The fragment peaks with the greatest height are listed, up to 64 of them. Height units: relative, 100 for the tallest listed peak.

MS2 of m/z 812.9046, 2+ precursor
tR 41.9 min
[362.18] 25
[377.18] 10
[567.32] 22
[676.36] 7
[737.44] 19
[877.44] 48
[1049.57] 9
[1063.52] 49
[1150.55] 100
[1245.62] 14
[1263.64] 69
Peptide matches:
1. DFVLSWSNSVLSDR, probability 90%
Molecular formula: C72H109N19O24
Monoisotopic mass: 1623.7893 Da
Mass error: +3.3 ppm
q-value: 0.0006
Observed mass: 1623.795 Da
Residues whose order the peaks leave open: D1-V3, S7-N8, S9-L11, S12-R14
Assignments:
377.18,y3
676.36,y6
877.44,y8
1063.52,y9
1150.55,y10
1263.64,y11
1245.62,y11-H2O

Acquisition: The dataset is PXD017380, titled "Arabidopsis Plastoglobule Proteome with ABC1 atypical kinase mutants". Sampled organism(s): Arabidopsis thaliana. The sample: strain: Col-0; time: 2.5 weeks growth; medium: soil, 16 hour photoperiod. Proteins were cut into peptides with trypsin. Acquisition was done on Q Exactive.